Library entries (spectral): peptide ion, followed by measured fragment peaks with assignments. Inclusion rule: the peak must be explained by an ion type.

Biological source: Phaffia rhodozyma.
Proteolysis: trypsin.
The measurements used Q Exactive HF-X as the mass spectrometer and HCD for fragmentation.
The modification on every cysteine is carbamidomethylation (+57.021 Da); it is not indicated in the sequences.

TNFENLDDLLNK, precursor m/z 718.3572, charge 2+
<peaks>
m/z 120.081: 26 [Imm-F]
m/z 129.102: 17 [y1-H2O]
m/z 130.086: 6 [y1-NH3]
m/z 147.113: 12 [y1]
m/z 188.103: 10 [a2]
m/z 198.087: 5 [b2-H2O]
m/z 199.071: 11 [b2-NH3]
m/z 200.140: 3 [int(NL-CO)]
m/z 216.098: 100 [b2]
m/z 228.134: 5 [int(NL)]
m/z 229.118: 3 [int(LD)]
m/z 234.124: 7 [int(NF-CO)]
m/z 243.145: 3 [y2-H2O]
m/z 244.129: 8 [y2-NH3]
m/z 249.123: 12 [int(FE-CO)]
m/z 261.156: 38 [y2]
m/z 262.118: 5 [int(NF)]
m/z 277.118: 14 [int(FE)]
m/z 344.145: 9 [int(LDD)]
m/z 345.156: 4 [b3-H2O]
m/z 346.139: 8 [b3-NH3]
m/z 363.166: 18 [b3]
m/z 374.239: 20 [y3]
m/z 391.161: 10 [int(NFE)]
m/z 457.230: 5 [int(LDDL)]
m/z 458.188: 5 [int(NLDD)]
m/z 475.182: 6 [b4-NH3]
m/z 487.324: 17 [y4]
m/z 492.208: 4 [b4]
m/z 589.225: 6 [b5-NH3]
m/z 602.350: 16 [y5]
m/z 702.312: 4 [b6-NH3]
m/z 830.461: 21 [y7]
m/z 927.479: 6 [y8-NH3]
m/z 944.504: 42 [y8]
m/z 1055.535: 7 [y9-H2O]
m/z 1073.547: 28 [y9]
m/z 1175.554: 3 [b10]
m/z 1220.614: 30 [y10]
</peaks>
How sure: 99%

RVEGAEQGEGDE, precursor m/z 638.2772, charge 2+
<peaks>
m/z 130.050: 19 [y1-H2O]
m/z 148.060: 100 [y1]
m/z 159.076: 11 [int(EG-CO)]
m/z 173.056: 20 [int(GD)]
m/z 187.071: 46 [int(EG)]
m/z 244.092: 11 [int(GEG)]
m/z 245.076: 16 [y2-H2O]
m/z 256.176: 11 [b2]
m/z 263.087: 37 [y2]
m/z 302.099: 11 [y3-H2O]
m/z 320.109: 21 [y3]
m/z 359.120: 16 [int(GEGD)]
m/z 385.219: 23 [b3]
m/z 485.283: 12 [a5]
m/z 513.277: 44 [b5]
m/z 614.325: 16 [a6]
m/z 642.319: 59 [b6]
m/z 742.386: 11 [a7]
m/z 770.378: 62 [b7]
m/z 827.401: 31 [b8]
m/z 928.449: 19 [a9]
m/z 956.442: 64 [b9]
m/z 1013.467: 22 [b10]
m/z 1128.493: 29 [b11]
</peaks>
How sure: 99%

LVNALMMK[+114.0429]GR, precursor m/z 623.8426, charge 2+
<peaks>
m/z 158.092: 13 [y1-NH3]
m/z 175.119: 48 [y1]
m/z 185.165: 88 [a2]
m/z 213.159: 30 [b2]
m/z 232.140: 26 [y2]
m/z 299.171: 28 [int(NAL)]
m/z 327.202: 27 [b3]
m/z 398.240: 18 [b4]
m/z 474.276: 20 [y3]
m/z 605.317: 57 [y4]
m/z 736.359: 100 [y5]
m/z 849.443: 59 [y6]
m/z 920.482: 38 [y7]
m/z 1034.523: 79 [y8]
</peaks>
How sure: 99%